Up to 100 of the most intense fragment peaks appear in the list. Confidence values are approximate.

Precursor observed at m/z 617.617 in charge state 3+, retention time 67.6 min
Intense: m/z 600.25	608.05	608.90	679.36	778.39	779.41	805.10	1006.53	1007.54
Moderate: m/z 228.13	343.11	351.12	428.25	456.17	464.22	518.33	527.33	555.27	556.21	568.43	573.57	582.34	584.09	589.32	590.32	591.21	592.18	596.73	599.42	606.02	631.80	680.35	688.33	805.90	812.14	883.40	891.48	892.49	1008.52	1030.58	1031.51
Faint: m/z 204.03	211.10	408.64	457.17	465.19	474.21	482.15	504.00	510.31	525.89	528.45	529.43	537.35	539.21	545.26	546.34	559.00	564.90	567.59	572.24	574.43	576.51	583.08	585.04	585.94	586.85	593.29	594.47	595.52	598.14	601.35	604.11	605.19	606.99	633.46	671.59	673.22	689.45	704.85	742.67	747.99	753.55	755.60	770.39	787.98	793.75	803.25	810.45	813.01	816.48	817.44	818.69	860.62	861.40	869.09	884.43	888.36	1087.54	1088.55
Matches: {"M(+15.99)TNFYTNFQVDEIGR": "high, 90%"}
Mods: oxidation on M1; Monoisotopic mass: 1849.8305 Da; Intensity explained: 12%; Bond coverage: 8 of 14
Matched peaks: y4 (474.21), y5 +D (589.32), y6 +V (688.33), y7 +Q (816.48), b4 (510.31), b5 +Y (673.22), b7 +TN (888.36), b8^2 +F (518.33), b9^2 +Q (582.34), b10^2 +V (631.80), b13^2 +DEI (810.45), y4-H2O (456.17), y5-NH3 (572.24), y4-H2O+i (457.17)

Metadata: Digested with trypsin. Fragment ions were generated by CID. Fragment m/z values are accurate only to about 0.5.